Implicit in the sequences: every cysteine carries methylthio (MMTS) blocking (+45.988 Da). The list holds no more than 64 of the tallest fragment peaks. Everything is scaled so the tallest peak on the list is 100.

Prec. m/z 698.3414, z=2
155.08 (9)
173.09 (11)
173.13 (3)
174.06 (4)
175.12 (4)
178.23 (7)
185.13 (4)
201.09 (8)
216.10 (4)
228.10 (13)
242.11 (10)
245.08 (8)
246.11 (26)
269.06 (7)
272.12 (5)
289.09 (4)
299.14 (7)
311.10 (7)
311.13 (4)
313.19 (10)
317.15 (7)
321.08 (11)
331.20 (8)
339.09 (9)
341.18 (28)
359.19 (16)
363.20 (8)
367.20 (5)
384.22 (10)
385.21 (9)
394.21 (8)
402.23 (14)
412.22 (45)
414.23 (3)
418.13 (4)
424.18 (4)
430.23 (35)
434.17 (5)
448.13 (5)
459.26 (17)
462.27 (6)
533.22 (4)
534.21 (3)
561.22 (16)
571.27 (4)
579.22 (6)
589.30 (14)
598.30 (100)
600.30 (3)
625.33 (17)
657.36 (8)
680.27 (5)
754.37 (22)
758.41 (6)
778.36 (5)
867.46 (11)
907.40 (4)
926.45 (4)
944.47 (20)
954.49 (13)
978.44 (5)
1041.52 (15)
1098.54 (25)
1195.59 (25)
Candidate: AEPGSSLEYVSTR
Certainty: 0.99
Modifications: none
Molecular formula: C59H94N16O23
Calculated monoisotopic mass: 1394.6678 Da
Precursor error: +0.3 ppm
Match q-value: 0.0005
From protein: ATPase family AAA domain-containing protein 5 (Atad5, Q4QY64)
Protein's organism: Mus musculus
Neutral mass: 1394.668 Da
Residues whose order the peaks leave open: A1-E2, S11-T12
Peaks accounted for:
598.30	y11²⁺
1098.54	y10
1195.59	y11
754.37	y6
625.33	y5
1041.52	y9
589.30	y11-H2O²⁺
954.49	y8
867.46	y7
173.09	a2
242.11	int. PGS
363.20	y3
201.09	b2
462.27	y4
175.12	y1
571.27	int. PGSSLE
424.18	b5-H2O

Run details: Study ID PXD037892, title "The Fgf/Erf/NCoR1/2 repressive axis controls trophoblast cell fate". The sample originates from Mus musculus. The sample: strain: TSGFP trophoblast stem cell line; material: trophoblast stem cells; genotype: Tbl1x-3xFlag overexpression; treatment: PD0325901; dose: 3 µM; extract: anti-FLAG co-immunoprecipitation of nuclear extract, on-bead digest; method: Orbitrap Fusion Lumos. Digestion enzyme: trypsin. Fragmentation mode: HCD.